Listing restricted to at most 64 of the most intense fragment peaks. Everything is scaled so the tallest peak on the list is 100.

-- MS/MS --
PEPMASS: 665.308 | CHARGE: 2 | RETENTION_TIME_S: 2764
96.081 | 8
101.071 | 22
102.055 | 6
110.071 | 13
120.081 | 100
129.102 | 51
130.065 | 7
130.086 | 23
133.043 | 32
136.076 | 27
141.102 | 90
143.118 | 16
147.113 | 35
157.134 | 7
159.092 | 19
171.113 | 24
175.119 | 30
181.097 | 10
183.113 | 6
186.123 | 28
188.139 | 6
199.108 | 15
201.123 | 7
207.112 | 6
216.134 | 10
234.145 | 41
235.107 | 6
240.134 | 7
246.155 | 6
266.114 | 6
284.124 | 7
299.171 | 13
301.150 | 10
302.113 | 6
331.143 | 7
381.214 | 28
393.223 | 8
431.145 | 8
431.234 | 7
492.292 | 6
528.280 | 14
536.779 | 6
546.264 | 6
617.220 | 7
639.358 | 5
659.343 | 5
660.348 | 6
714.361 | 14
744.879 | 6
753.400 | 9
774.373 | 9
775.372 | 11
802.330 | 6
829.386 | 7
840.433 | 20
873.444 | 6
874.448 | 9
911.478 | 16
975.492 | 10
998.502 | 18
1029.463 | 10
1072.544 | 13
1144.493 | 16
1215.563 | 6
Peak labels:
m/z 120.081: imm(F)
m/z 129.102: y1-H2O
m/z 234.145: y2
m/z 147.113: y1
m/z 381.214: y3
m/z 186.123: b1
m/z 130.086: y1-NH3
m/z 159.092: imm(W)
m/z 1144.493: y9
m/z 714.361: y5
m/z 528.280: y4
m/z 1029.463: y8
m/z 216.134: y2-H2O
m/z 301.150: b2
m/z 284.124: b2-NH3
m/z 829.386: y6
m/z 102.055: imm(E)
m/z 802.330: b6
Peptide matches:
- (cam)-KDAEDWFFSK (confidence 80%)
- K(cam)DAEDWFFSK (confidence 10%)
The peaks do not settle the modification site.
Source protein: Keratin, type I cytoskeletal 17 (KRT17, Q04695)
Organism: Homo sapiens
Neutral mass: 1328.601 Da

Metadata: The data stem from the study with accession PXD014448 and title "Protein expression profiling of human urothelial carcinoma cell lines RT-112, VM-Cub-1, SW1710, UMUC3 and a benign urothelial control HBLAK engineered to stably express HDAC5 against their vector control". Source organism: Homo sapiens. Sample conditions: strain: HBLAK; material: cultured cells; genotype: empty vector control; health: benign urothelial; medium: CnT-Prime epithelial culture medium. Digestion was done with trypsin. MS instrument: Q Exactive | fragmentation: HCD.